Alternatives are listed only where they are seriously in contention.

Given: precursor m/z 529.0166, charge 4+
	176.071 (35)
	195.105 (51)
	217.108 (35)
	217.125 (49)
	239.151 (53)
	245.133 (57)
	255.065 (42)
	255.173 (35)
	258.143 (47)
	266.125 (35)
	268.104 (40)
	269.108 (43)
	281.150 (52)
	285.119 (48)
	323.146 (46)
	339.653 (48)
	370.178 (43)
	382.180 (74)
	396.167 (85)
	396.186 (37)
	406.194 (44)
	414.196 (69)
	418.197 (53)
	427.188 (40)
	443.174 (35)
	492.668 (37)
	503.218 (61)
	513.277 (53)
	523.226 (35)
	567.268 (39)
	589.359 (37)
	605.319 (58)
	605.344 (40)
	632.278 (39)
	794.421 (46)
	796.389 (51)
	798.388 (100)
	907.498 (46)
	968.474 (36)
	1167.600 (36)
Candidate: DTKSYWKSLGISPFHEFA
Confidence: low
Also possible: none
Assigned peaks:
- 503.218: y4
- 632.278: y5-H2O
- 414.196: b4-H2O
- 382.180: b6-H2O++

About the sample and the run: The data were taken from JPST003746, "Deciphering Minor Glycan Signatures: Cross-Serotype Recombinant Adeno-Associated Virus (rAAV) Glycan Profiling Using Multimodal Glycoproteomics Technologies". The study profiles minor glycan signatures in recombinant adeno-associated virus preparations across serotypes using lectin microarrays and LC-MS/MS glycoproteomics. Runs compare Urtica dioica lectin (UDA) single-step protein-level enrichment with UDA protein/glycopeptide dual enrichment around Asp-N digestion, on vectors of different serotypes including empty capsids. Conditions of this sample: organism: adeno-associated virus (recombinant vector); material: purified recombinant AAV vector preparation. Digested with Asp-N. The mass spectrometer used for acquisition was timsTOF fleX MALDI-2.